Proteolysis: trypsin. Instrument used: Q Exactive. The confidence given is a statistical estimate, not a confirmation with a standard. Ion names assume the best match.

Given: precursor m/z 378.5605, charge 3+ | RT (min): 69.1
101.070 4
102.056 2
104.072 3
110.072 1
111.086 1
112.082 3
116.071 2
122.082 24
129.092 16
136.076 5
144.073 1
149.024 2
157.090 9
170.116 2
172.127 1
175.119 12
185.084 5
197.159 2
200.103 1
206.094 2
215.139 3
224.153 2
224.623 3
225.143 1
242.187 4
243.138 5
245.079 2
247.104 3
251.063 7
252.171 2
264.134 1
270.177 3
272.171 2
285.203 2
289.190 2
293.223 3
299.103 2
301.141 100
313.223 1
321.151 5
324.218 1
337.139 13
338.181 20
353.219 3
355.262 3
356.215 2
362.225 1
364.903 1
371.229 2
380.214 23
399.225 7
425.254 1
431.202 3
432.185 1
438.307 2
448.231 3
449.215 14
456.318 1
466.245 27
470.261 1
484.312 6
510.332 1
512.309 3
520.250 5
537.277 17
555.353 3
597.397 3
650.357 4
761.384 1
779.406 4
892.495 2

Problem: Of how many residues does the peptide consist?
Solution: It contains 9 residues.

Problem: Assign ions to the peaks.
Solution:
m/z 175.119: y1 +R
m/z 338.181: y2 +Y
m/z 466.245: y3 +Q
m/z 537.277: y4 +A
m/z 650.357: y5 +L
m/z 779.406: y6 +E
m/z 892.495: y7 +L
m/z 242.187: b2 +LK
m/z 484.312: b4 +LE
m/z 597.397: b5 +L
m/z 448.231: y3-H2O
m/z 449.215: y3-NH3
m/z 520.250: y4-NH3
m/z 456.318: a4
m/z 353.219: int. KLE-H2O
m/z 356.215: int. LEL
m/z 371.229: int. KLE
m/z 101.070: immonium Q
m/z 102.056: immonium E
m/z 136.076: immonium Y

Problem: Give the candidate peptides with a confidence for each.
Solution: LKLELAQYR, 99%

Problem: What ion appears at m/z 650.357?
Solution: Peak at m/z 650.357, assigned y5: the last 5 residues (LAQYR), charge 1+.

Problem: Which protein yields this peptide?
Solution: ATP synthase subunit alpha (GSPATT00039376001, A0DB02), residues 412 to 420 (other genes whose proteins hold it: 4).

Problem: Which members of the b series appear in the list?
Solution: b2, b4 and b5.